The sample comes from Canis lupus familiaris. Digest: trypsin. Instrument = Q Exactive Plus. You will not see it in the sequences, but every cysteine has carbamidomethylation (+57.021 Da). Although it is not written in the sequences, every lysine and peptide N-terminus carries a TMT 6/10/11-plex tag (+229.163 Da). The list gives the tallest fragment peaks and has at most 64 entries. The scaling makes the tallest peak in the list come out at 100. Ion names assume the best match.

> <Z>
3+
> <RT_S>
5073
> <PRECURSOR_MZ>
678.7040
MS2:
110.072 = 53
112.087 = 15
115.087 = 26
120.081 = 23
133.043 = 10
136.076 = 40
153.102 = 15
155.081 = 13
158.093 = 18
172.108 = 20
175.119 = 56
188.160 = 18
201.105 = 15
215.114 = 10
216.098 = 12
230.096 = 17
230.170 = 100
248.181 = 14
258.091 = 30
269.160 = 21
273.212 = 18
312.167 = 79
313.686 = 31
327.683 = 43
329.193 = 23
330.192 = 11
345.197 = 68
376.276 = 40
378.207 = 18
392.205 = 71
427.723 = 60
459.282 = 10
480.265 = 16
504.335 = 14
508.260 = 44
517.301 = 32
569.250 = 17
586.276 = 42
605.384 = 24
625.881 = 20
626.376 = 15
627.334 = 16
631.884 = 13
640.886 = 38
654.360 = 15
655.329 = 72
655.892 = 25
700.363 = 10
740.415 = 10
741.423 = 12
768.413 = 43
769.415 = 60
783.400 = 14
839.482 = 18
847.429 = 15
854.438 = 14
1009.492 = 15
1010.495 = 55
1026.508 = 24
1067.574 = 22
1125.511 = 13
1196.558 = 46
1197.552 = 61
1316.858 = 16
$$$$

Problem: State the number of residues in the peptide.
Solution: It has 14 residues.

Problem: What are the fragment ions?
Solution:
m/z 230.170: tag ion
m/z 392.205: b5 2+
m/z 427.723: b6 2+
m/z 110.072: imm(H)
m/z 327.683: b4 2+
m/z 376.276: y1
m/z 517.301: b3
m/z 605.384: y3
m/z 120.081: imm(F)
m/z 1067.574: y7
m/z 839.482: y5
m/z 654.360: b4
m/z 783.400: b5
m/z 504.335: y2
m/z 854.438: b6

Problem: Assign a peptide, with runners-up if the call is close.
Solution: MVGHEALPMSFTQK (firm)

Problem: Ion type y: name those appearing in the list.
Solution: y1, y2, y3, y5 and y7.

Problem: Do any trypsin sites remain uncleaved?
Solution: No missed sites.

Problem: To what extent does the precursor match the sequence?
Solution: theoretical_mz=678.7021; error=+2.8 ppm.